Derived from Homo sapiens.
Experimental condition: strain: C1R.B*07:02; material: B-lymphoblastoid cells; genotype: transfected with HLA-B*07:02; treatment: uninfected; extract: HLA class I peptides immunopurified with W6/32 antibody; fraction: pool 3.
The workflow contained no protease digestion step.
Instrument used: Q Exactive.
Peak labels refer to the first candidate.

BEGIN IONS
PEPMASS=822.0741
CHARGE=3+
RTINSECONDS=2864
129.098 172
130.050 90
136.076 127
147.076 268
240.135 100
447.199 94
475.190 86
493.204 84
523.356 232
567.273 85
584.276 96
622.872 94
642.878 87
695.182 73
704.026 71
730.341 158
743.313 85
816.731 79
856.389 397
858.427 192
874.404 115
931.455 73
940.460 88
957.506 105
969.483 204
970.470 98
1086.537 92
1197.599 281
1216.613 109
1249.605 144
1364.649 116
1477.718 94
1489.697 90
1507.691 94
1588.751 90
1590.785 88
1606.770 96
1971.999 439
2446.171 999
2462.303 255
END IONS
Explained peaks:
130.050  y1-NH3
136.076  imm(Y)
147.076  y1
475.190  b4-H2O
493.204  b4
567.273  y4
730.341  y5
743.313  b7-H2O
856.389  b8-H2O
858.427  y6
874.404  b8
940.460  y7-NH3
957.506  y7
969.483  b9-H2O
970.470  b9-NH3
1086.537  y8
1197.599  b11-H2O
1249.605  y9
1364.649  y10
1477.718  y11
1489.697  b13-H2O
1507.691  b13
1588.751  b14-H2O
1590.785  y12
1606.770  b14
1971.999  y16
Match: EPEHPNGIILDYEVKYYEKQ (confidence 99%)
Mods: none | Theoretical neutral mass: 2463.1958 Da | Error: +1.9 ppm | Backbone bonds with an ion: 11 of 19 | Source protein: Ephrin type-A receptor 3 (EPHA3, P29320) | Location: 459-478 | Precursor neutral mass: 2463.200 Da | Residues the ladder does not order: E1-H4, P5-I8, Y17-K19